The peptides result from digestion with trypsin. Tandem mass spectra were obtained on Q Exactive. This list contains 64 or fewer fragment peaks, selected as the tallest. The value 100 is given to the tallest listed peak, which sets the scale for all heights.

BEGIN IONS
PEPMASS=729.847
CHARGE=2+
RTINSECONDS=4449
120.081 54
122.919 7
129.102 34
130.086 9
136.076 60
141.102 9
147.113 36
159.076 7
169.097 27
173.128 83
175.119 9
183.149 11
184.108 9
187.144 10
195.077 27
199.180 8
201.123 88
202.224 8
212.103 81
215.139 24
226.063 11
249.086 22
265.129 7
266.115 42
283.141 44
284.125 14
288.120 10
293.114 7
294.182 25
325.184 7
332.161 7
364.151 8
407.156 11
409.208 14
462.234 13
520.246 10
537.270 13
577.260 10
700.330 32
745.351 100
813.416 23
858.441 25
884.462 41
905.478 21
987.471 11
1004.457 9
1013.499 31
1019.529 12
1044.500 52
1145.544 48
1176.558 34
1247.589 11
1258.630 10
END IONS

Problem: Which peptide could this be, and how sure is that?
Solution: NPAYEALYQDFK
Conf.: high, 99%
Other candidates: none

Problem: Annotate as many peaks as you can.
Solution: {"212.10": "b2", "136.08": "Y immonium", "120.08": "F immonium", "283.14": "b3", "266.12": "b3-NH3", "884.46": "y7", "147.11": "y1", "1176.56": "y9", "129.10": "y1-H2O", "700.33": "y5", "1013.50": "y8", "169.10": "int. PA", "195.08": "b2-NH3", "294.18": "y2", "813.42": "y6", "409.21": "y3", "537.27": "y4", "407.16": "int. YQD", "1247.59": "y10", "520.25": "y4-NH3", "184.11": "a2", "130.09": "y1-NH3", "141.10": "int. PA-CO", "364.15": "int. AYE", "265.13": "b3-H2O", "332.16": "int. PAY", "293.11": "int. YE"}
Another precursor seems to contribute: SIITGELPADWEK, 2+, precursor 729.88. Ions: b2 201.12, y3 462.23, y4 577.26, y6 745.35, y7 858.44, y9 1044.50, y10 1145.54, y11 1258.63